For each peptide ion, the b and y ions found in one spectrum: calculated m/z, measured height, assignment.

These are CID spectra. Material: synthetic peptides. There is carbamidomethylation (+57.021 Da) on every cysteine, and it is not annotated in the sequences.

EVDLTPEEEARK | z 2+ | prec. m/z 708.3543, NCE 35
[344.145,5] [b(3)] [374.251,2] [y(3)] [429.719,11] [y(7)++] [457.229,4] [b(4)] [480.243,4] [y(8)++]
[503.294,4] [y(4)] [536.785,18] [y(9)++] [558.277,10] [b(5)] [594.299,20] [y(10)++] [632.336,5] [y(5)]
[635.302,4] [b(11)++] [643.833,9] [y(11)++] [655.330,3] [b(6)] [761.379,2] [y(6)] [858.432,100] [y(7)]
[913.415,1] [b(8)] [959.479,29] [y(8)] [1072.563,5] [y(9)] [1187.590,5] [y(10)] [1269.596,3] [b(11)]

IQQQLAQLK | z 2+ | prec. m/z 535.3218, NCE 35
[242.150,40] [b(2)] [260.197,12] [y(2)] [350.721,1] [y(6)++] [370.208,14] [b(3)] [388.255,16] [y(3)]
[414.751,9] [y(7)++] [459.293,29] [y(4)] [478.780,35] [y(8)++] [498.267,7] [b(4)] [572.377,13] [y(5)]
[611.351,14] [b(5)] [682.388,10] [b(6)] [700.435,23] [y(6)] [810.447,10] [b(7)] [828.494,100] [y(7)]
[923.531,13] [b(8)] [956.552,1] [y(8)]

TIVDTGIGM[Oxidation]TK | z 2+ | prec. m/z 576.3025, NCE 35
[215.139,31] [b(2)] [248.160,3] [y(2)] [314.207,8] [b(3)] [395.196,6] [y(3)] [429.234,5] [b(4)]
[452.217,24] [y(4)] [469.237,21] [y(9)++] [525.779,1] [y(10)++] [530.282,9] [b(5)] [565.301,6] [y(5)]
[587.304,2] [b(6)] [622.323,18] [y(6)] [700.388,10] [b(7)] [723.371,14] [y(7)] [757.409,3] [b(8)]
[838.398,34] [y(8)] [904.444,4] [b(9)] [937.466,100] [y(9)] [1005.492,2] [b(10)]

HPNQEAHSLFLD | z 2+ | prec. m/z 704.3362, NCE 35
[235.119,10] [b(2)] [247.129,2] [y(2)] [394.197,4] [y(3)] [407.683,2] [b(7)++] [451.199,9] [b(8)++]
[507.741,29] [b(9)++] [581.275,98] [b(10)++] [587.280,1] [y(10)++] [594.313,3] [y(5)] [606.263,4] [b(5)]
[635.807,27] [y(11)++] [637.817,100] [b(11)++] [677.300,13] [b(6)] [731.372,7] [y(6)] [802.409,4] [y(7)]
[814.359,9] [b(7)] [901.391,7] [b(8)] [931.452,3] [y(8)] [1014.475,12] [b(9)] [1059.510,3] [y(9)]
[1161.544,2] [b(10)] [1173.553,23] [y(10)] [1270.606,2] [y(11)]

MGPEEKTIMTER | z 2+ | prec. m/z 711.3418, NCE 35
[286.122,5] [b(3)] [304.162,2] [y(2)] [387.179,3] [b(7)++] [405.209,10] [y(3)] [415.165,5] [b(4)]
[439.742,1] [y(7)++] [443.721,1] [b(8)++] [504.263,4] [y(8)++] [536.250,23] [y(4)] [544.207,13] [b(5)]
[559.765,4] [b(10)++] [568.784,2] [y(9)++] [617.311,100] [y(10)++] [624.286,3] [b(11)++] [645.822,68] [y(11)++]
[649.334,25] [y(5)] [672.302,11] [b(6)] [750.381,67] [y(6)] [773.350,7] [b(7)] [878.476,50] [y(7)]
[886.434,9] [b(8)] [1007.519,38] [y(8)] [1017.474,8] [b(9)] [1118.522,3] [b(10)] [1136.562,5] [y(9)]
[1233.614,3] [y(10)] [1247.565,9] [b(11)] [1290.636,4] [y(11)]

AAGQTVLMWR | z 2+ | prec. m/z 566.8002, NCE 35
[175.119,5] [y(1)] [200.103,1] [b(3)] [328.162,13] [b(4)] [361.198,45] [y(2)] [429.209,10] [b(5)]
[467.252,6] [y(7)++] [492.239,55] [y(3)] [495.763,19] [y(8)++] [528.278,28] [b(6)] [531.282,5] [y(9)++]
[605.323,100] [y(4)] [641.362,17] [b(7)] [704.391,39] [y(5)] [772.402,21] [b(8)] [805.439,59] [y(6)]
[933.497,3] [y(7)] [958.482,12] [b(9)] [990.519,16] [y(8)]

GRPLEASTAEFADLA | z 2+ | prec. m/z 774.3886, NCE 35
[318.166,1] [y(3)] [424.267,2] [b(4)] [442.235,1] [b(9)++] [506.757,1] [b(10)++] [536.271,5] [y(5)]
[553.309,6] [b(5)] [580.291,6] [b(11)++] [615.809,6] [b(12)++] [624.346,8] [b(6)] [665.314,9] [y(6)]
[673.323,66] [b(13)++] [711.378,15] [b(7)] [729.865,100] [b(14)++] [736.351,3] [y(7)] [745.878,6] [y(14)++]
[812.426,4] [b(8)] [837.399,2] [y(8)] [883.463,8] [b(9)] [924.431,3] [y(9)] [995.468,2] [y(10)]
[1012.506,16] [b(10)] [1159.574,9] [b(11)] [1230.611,9] [b(12)] [1334.647,3] [y(13)] [1345.638,7] [b(13)]

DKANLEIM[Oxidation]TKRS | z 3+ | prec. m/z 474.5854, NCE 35
[244.129,6] [b(2)] [246.150,1] [y(4)++] [262.151,3] [y(2)] [315.166,3] [b(3)] [319.668,6] [y(5)++]
[336.172,1] [b(6)++] [376.210,51] [y(6)++] [390.246,3] [y(3)] [392.714,1] [b(7)++] [429.209,3] [b(4)]
[440.731,6] [y(7)++] [466.231,5] [b(8)++] [491.294,10] [y(4)] [497.273,7] [y(8)++] [542.293,2] [b(5)]
[554.295,25] [y(9)++] [580.803,5] [b(10)++] [589.814,100] [y(10)++] [638.329,9] [y(5)] [653.861,6] [y(11)++]
[658.853,1] [b(11)++] [671.336,12] [b(6)] [751.413,5] [y(6)] [784.420,3] [b(7)] [880.456,1] [y(7)]

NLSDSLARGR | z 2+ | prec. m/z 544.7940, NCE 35
[175.119,3] [y(1)] [228.134,7] [b(2)] [232.140,3] [y(2)] [286.685,6] [y(5)++] [315.166,1] [b(3)]
[330.201,100] [y(6)++] [387.714,3] [y(7)++] [388.242,3] [y(3)] [430.193,3] [b(4)] [431.230,8] [y(8)++]
[459.279,3] [y(4)] [487.773,7] [y(9)++] [517.225,2] [b(5)] [572.363,1] [y(5)] [659.395,10] [y(6)]
[774.422,2] [y(7)] [857.448,3] [b(8)] [861.454,4] [y(8)] [914.469,4] [b(9)]

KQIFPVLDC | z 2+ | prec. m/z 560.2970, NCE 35
[179.048,13] [y(1)] [257.161,1] [b(2)] [259.160,3] [b(4)++] [294.075,50] [y(2)] [370.245,29] [b(3)]
[407.159,32] [y(3)] [413.763,5] [b(7)++] [471.276,8] [b(8)++] [506.228,5] [y(4)] [517.313,100] [b(4)]
[603.281,100] [y(5)] [614.366,3] [b(5)] [713.434,52] [b(6)] [750.349,41] [y(6)] [826.519,82] [b(7)]
[863.433,3] [y(7)] [941.545,36] [b(8)]

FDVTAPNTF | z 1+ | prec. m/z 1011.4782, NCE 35
[478.230,100] [y(4)] [534.256,11] [b(5)] [549.267,9] [y(5)] [631.309,1] [b(6)] [650.314,4] [y(6)]
[745.352,4] [b(7)] [846.399,20] [b(8)]

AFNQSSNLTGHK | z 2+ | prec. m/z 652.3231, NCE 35
[219.113,5] [b(2)] [284.172,4] [y(2)] [333.156,16] [b(3)] [341.193,12] [y(3)] [442.241,25] [y(4)]
[461.214,24] [b(4)] [486.249,5] [y(9)++] [543.270,100] [y(10)++] [548.246,9] [b(5)] [555.325,7] [y(5)]
[579.270,4] [b(11)++] [616.805,29] [y(11)++] [635.278,34] [b(6)] [669.368,14] [y(6)] [749.321,3] [b(7)]
[756.400,44] [y(7)] [843.432,82] [y(8)] [862.405,8] [b(8)] [963.453,5] [b(9)] [971.490,22] [y(9)]
[1020.474,1] [b(10)] [1085.533,18] [y(10)] [1157.533,14] [b(11)]

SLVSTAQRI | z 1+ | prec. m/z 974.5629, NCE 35
[300.192,2] [b(3)] [387.224,1] [b(4)] [416.262,2] [y(3)] [487.299,17] [y(4)] [488.271,4] [b(5)]
[559.309,7] [b(6)] [588.346,12] [y(5)] [675.378,8] [y(6)] [687.367,6] [b(7)] [774.447,7] [y(7)]
[843.468,100] [b(8)] [887.531,4] [y(8)]

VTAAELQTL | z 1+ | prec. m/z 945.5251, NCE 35
[343.198,3] [b(4)] [361.208,3] [y(3)] [472.240,10] [b(5)] [474.292,5] [y(4)] [585.324,46] [b(6)]
[603.335,7] [y(5)] [674.372,4] [y(6)] [713.383,100] [b(7)] [745.409,9] [y(7)] [814.430,92] [b(8)]
[846.457,2] [y(8)]